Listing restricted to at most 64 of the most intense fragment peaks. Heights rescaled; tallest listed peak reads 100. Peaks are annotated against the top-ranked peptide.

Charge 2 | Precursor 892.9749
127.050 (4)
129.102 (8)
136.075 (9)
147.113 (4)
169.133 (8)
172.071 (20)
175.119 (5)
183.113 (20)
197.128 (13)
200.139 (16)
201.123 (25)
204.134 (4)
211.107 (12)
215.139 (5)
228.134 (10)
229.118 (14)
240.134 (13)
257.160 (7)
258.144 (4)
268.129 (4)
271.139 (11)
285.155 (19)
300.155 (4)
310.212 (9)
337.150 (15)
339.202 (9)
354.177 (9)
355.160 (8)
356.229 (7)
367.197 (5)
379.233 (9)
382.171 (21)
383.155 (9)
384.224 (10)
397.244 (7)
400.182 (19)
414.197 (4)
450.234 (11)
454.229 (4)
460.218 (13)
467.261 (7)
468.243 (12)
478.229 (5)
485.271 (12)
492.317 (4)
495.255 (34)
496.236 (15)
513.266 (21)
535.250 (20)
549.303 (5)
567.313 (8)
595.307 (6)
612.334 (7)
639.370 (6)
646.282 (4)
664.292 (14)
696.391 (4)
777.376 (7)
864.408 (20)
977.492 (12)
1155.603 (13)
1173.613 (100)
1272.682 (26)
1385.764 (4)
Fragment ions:
129.102	y1-H2O
147.113	y1
169.133	internal VP-CO
172.071	internal GN
197.128	internal VP
200.139	internal NI-CO
201.123	a2
211.107	b2-H2O
228.134	internal NI
229.118	b2
258.144	a3
268.129	b3-H2O
271.139	internal VGN
285.155	internal GNI
300.155	internal IEG
310.212	internal IVP
382.171	b4-H2O
383.155	b4-NH3
384.224	internal VGNI
397.244	internal PVIS
400.182	b4
460.218	y3-H2O
478.229	y3
485.271	a5
495.255	b5-H2O
496.236	b5-NH3
513.266	b5
535.250	y4
595.307	b6-NH3
612.334	b6
639.370	internal PVISIE
646.282	y5-H2O
664.292	y5
777.376	y6
864.408	y7
977.492	y8
1155.603	y10-H2O
1173.613	y10
1272.682	y11
1385.764	y12
Proposed sequence: EVGNIVPVISIEGW[Oxidation]EK
Estimated probability: 75%
Competing matches: something unlisted (25%)
Precursor neutral mass: 1783.935 Da

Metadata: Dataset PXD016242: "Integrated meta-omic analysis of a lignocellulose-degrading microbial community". Recorded for this sample: organism: SEM1b microbial consortium (Ruminiclostridium thermocellum, Coprothermobacter proteolyticus, Methanothermobacter thermautotrophicus and others); material: cells from culture; medium: spruce cellulose medium; time: 18 h. Proteins were proteolysed with trypsin. Fragmentation was carried out by HCD, with Q Exactive as the instrument.